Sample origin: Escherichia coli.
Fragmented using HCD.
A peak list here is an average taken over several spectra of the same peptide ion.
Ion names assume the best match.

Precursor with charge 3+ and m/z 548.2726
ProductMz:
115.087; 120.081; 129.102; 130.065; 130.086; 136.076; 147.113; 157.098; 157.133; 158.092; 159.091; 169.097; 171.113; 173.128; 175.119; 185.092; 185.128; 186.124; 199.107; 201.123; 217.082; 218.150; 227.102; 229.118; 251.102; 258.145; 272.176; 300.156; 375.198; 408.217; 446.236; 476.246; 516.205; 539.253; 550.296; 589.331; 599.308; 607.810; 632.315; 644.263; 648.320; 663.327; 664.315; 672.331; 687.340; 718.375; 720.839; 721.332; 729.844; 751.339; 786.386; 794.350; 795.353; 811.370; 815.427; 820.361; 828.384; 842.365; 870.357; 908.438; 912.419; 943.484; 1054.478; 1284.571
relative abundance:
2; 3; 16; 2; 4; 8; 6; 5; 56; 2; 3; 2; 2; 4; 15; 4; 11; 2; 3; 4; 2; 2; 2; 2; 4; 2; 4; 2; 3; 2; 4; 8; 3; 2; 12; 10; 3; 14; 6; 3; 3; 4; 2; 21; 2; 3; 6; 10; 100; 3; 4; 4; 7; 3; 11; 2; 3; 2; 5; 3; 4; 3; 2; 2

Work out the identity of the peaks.
y1 +R = 175.119, y3 +AE = 375.198, y4 +T = 476.246, y5 +L = 589.331, y6 +E = 718.375, y7 +P = 815.427, y7(2+) = 408.217, y8 +Q = 943.484, y9(2+) +R = 550.296, y10(2+) +D = 607.810, y11(2+) +E = 672.331, y12(2+) +D = 729.844, y13(2+) +I = 786.386, b2 +AI = 185.128, b3 +D = 300.156, b7 = 828.384, b9 +PE = 1054.478, y1-NH3 = 158.092, y11-H2O(2+) = 663.327, y12-H2O(2+) = 720.839, y12-NH3(2+) = 721.332, a2 = 157.133, int. PE-CO = 199.107, int. ID-CO = 201.123, int. PE = 227.102, int. ID = 229.118, int. DEDR = 516.205

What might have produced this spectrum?
AIDEDRQPELTAER
Confidence: 0.99